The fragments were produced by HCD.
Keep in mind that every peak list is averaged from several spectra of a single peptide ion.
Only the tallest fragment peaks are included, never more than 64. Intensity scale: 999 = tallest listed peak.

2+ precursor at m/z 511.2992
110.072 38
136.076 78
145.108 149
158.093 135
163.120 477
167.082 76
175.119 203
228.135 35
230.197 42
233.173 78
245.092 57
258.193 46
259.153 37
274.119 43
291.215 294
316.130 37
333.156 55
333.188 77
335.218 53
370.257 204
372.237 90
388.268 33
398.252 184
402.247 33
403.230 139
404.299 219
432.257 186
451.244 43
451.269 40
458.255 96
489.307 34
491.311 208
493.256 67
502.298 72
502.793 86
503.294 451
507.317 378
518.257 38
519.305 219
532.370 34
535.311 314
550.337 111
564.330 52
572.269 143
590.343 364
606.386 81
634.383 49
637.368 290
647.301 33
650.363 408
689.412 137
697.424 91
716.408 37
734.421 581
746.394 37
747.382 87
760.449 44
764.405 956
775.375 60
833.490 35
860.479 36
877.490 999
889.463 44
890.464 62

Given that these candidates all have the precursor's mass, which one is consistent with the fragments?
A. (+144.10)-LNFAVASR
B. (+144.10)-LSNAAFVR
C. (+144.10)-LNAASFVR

Answer: A

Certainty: 99%
Marked peaks:
ion	m/z
cleaved tag	145.108
y(1)-NH3	158.093
y(1)	175.119
a(1)	230.197
b(1)	258.193
internal NFA	333.156
y(3)	333.188
b(2)	372.237
y(4)	432.257
a(3)	491.311
prec-H2O²⁺	502.298
prec-H2O²⁺ isotope	502.793
y(5)	503.294
b(3)	519.305
b(4)	590.343
y(6)	650.363
b(5)	689.412
y(7)-H2O	746.394
y(7)-NH3	747.382
b(6)	760.449
y(7)	764.405